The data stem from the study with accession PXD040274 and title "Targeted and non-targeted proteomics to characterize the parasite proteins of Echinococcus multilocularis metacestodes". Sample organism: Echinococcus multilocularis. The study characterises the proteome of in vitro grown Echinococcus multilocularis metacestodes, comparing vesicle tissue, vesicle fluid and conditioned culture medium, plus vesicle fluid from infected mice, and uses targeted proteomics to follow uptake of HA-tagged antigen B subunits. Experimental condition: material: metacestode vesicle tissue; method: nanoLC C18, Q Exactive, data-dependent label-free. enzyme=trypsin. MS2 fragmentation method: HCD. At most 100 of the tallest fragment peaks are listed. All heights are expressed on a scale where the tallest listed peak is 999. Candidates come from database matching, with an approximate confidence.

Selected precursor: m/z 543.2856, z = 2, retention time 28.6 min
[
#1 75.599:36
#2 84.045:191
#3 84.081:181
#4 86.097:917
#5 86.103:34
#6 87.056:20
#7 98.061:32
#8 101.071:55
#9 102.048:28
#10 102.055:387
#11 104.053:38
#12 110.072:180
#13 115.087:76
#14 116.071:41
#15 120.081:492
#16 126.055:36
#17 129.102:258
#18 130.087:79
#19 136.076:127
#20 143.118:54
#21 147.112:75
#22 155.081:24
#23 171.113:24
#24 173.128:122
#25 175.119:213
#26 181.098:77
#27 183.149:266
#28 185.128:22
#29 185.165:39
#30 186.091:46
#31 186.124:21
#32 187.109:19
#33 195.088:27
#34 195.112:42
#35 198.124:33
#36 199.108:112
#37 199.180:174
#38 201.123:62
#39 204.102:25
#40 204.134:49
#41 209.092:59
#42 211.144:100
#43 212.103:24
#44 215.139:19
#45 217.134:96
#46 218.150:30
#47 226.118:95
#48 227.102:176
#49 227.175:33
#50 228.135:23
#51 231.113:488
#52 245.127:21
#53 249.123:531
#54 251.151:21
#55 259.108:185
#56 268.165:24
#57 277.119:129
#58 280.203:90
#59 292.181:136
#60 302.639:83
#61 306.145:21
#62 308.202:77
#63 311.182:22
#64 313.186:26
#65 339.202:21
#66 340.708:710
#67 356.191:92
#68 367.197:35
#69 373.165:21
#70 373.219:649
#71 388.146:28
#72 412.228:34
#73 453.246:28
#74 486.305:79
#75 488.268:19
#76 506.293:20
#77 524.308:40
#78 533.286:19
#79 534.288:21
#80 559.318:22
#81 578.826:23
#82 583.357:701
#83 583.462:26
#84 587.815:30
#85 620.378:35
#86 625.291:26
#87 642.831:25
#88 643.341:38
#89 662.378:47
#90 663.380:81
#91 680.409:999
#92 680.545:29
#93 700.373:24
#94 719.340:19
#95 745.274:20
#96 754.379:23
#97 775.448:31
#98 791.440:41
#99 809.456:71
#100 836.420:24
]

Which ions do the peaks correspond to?
175.12 is y1 +R, 373.22 is y3 +PT, 486.31 is y4 +I, 583.36 is y5 +P, 292.18 is y5^2, 680.41 is y6 +P, 340.71 is y6^2, 809.46 is y7 +E, 277.12 is b2 +EF, 356.19 is y3-NH3, 663.38 is y6-NH3, 791.44 is y7-H2O, 259.11 is b2-H2O, 388.15 is b3-H2O, 102.06 is a1, 249.12 is a2, 171.11 is int. PT-CO, 181.10 is int. PT-H2O, 183.15 is int. PI-CO, 195.11 is int. PP, 199.11 is int. PT, 209.09 is int. EP-H2O, 211.14 is int. PI, 227.10 is int. EP, 84.05 is immonium E-H2O, 86.10 is immonium L/I, 120.08 is immonium F

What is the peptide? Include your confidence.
{"EFEPPIPTR": "99%"}

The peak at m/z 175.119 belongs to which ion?
The peak at m/z 175.119 is y1: the last residue (R), charge 1+.

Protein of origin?
Proteasome 26s subunit subunit 4 atpase (EmuJ_001101900, A0A068YFB3), residues 21 to 29.

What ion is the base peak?
Peak at m/z 680.409, assigned y6: the last 6 residues (PPIPTR), charge 1+.